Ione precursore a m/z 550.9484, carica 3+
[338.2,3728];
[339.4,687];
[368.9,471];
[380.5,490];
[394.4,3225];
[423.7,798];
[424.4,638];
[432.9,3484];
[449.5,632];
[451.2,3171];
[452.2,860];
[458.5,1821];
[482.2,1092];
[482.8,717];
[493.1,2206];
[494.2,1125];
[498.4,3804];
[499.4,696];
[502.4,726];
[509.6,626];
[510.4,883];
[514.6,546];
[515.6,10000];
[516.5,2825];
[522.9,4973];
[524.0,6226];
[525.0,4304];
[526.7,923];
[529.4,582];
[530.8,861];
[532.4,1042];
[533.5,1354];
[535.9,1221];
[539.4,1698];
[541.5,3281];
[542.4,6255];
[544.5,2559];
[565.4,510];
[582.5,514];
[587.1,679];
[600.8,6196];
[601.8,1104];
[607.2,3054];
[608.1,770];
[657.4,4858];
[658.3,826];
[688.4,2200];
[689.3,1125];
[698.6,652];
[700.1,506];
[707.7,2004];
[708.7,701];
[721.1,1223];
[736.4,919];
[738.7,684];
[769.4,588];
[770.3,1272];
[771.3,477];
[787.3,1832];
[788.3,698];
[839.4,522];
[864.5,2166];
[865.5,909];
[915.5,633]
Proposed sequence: TAC(cam)QNLVQEGVLYR [90%]
Modifications: carbamidomethylation on C3 | Share of listed intensity explained: 46% | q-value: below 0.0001 | Measured neutral mass: 1649.823 Da
Annotated peaks:
m/z 338.2: y2
m/z 394.4: b7++
m/z 432.9: y7++
m/z 451.2: y3
m/z 452.2: y3 13C
m/z 458.5: b8++
m/z 482.2: y8++
m/z 522.9: b9++
m/z 542.4: b10-H2O++
m/z 600.8: b11++
m/z 607.2: y5
m/z 608.1: y5 13C
m/z 657.4: b12++
m/z 688.4: b6
m/z 689.3: b6 13C
m/z 736.4: y6
m/z 769.4: b7-H2O
m/z 787.3: b7
m/z 788.3: b7 13C
m/z 864.5: y7
m/z 865.5: y7 13C
m/z 915.5: b8

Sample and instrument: Sample species: Eubacterium limosum. Sample details: strain: ATCC 8486; genome: CP019962.1; material: cells; treatment: gamma-butyrobetaine as growth substrate; dose: 50 mM; medium: defined anaerobic low salt medium. The proteins underwent trypsin digestion. The experiment used Orbitrap Fusion as its mass spectrometer. The fragment scans are low resolution (about ±0.5 m/z).